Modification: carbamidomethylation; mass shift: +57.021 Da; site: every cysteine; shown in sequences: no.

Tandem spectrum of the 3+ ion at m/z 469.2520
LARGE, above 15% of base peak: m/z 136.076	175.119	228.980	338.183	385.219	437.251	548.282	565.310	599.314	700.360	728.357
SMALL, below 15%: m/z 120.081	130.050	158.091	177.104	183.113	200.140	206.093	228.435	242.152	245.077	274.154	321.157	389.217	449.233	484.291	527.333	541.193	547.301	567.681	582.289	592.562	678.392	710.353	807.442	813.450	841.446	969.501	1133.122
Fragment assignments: 175.119 y1 +R; 338.183 y2 +Y; 437.251 y3 +V; 565.310 y4 +Q; 678.392 y5 +I; 807.442 y6 +E; 385.219 b3 +RLD; 484.291 b4 +V; 599.314 b5 +D; 728.357 b6 +E; 841.446 b7 +I; 969.501 b8 +Q; 158.091 y1-NH3; 321.157 y2-NH3; 547.301 y4-H2O; 548.282 y4-NH3; 582.289 b5-NH3; 710.353 b6-H2O; 700.360 a6; 813.450 a7; 242.152 internal IQ; 245.077 internal DE; 136.076 Imm-Y
Sequences that fit:
#1 RLDVDEIQVYR	99%
Calculated monoisotopic mass: 1404.7361 Da
Mass error: -1.4 ppm
Explained intensity: 87%
Bonds covered: 8 of 10
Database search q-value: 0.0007
Precursor neutral mass: 1404.734 Da

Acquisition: Sample conditions: organism: Metallosphaera javensis; material: whole cells; treatment: none (host monoculture). Enzyme: trypsin. The instrument was Orbitrap Exploris 480, and the fragmentation method was HCD.